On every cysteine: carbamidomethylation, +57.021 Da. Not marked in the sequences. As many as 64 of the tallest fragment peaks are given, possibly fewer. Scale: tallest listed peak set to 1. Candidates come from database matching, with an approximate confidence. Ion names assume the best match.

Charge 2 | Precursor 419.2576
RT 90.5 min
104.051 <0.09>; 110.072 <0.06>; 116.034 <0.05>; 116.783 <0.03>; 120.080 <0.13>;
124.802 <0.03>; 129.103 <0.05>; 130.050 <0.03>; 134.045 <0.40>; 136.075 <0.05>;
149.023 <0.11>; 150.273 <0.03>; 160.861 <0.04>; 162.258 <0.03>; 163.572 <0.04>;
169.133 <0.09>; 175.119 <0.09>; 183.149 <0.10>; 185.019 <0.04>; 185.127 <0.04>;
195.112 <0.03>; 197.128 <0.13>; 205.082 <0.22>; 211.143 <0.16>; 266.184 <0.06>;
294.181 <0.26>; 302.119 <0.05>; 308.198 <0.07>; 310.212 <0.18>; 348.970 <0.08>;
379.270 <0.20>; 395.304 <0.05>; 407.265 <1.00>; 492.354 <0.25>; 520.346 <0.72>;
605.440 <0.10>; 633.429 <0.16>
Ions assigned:
- 116.034: y1-H2O
- 134.045: y1
- 169.133: int PV-CO
- 183.149: a2
- 185.127: int IA
- 195.112: int PP
- 197.128: int PV
- 205.082: y2
- 211.143: b2
- 294.181: int PPV
- 308.198: b3
- 310.212: int PVL
- 379.270: a4
- 407.265: b4
- 492.354: a5
- 520.346: b5
- 605.440: a6
- 633.429: b6
Proposed sequence: LPPVLIAD (near certain)
Modifications: none
Chemical formula: C40H68N8O11
Calculated mass: 836.5008 Da
Matched intensity: 79%
Precursor neutral mass: 836.501 Da
Termini: one end was not made by the enzyme

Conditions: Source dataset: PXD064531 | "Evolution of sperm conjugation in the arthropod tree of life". Experimental condition: organism: Cuerna striata; material: spermatostyles (pooled from several males); extract: SDS-PAGE gel slice, in-gel tryptic digest; fraction: gel slice 3. The proteins underwent trypsin digestion. What were the spectra measured on? Orbitrap Fusion Lumos.